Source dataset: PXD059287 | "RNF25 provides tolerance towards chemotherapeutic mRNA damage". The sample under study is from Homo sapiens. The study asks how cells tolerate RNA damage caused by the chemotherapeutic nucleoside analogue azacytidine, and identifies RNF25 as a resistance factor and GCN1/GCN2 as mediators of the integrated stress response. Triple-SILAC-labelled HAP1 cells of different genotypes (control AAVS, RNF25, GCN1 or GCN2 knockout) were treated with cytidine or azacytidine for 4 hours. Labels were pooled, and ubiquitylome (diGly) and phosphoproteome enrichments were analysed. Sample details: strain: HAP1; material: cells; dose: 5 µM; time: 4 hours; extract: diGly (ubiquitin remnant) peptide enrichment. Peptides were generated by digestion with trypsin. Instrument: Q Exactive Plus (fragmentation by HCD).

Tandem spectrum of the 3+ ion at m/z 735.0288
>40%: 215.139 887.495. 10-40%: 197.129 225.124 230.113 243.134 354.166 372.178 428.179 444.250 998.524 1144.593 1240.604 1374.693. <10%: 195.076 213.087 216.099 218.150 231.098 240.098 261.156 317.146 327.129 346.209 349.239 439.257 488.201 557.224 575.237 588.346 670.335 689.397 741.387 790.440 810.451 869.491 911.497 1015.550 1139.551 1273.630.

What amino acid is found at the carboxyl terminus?
It is lysine (K).

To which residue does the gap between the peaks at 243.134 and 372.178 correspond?
Peak-to-peak difference 129.044; matches glutamate (E), residue mass 129.043.

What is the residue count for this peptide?
Length: 18 residues.

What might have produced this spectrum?
ELEIESQTEEQPTTK(gg)QAK 0.99

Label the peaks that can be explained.
ion	m/z
y7	887.50
a2	215.14
b2	243.13
b3-H2O	354.17
b2-H2O	225.12
b3	372.18
int(QT)	230.11
y7^2+	444.25
y9	1144.59
y8-NH3	998.52
y11	1374.69
y8	1015.55
int(SQ)	216.10
y10	1273.63
y6	790.44
y5	689.40
y3	346.21
y4	588.35
int(TE)	231.10
int(PTTK(gg)QA)	741.39
y2	218.15
int(QTEE)	488.20
y7-H2O	869.49
int(TE-H2O)	213.09
int(SQT)	317.15

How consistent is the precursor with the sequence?
The computed m/z is 735.0290; the error is therefore -0.3 ppm.

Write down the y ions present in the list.
y2, y3, y4, y5, y6, y7, y8, y9, y10 and y11.

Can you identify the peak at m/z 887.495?
m/z 887.495: y7, the last 7 residues (PTTKQAK), charge 1+.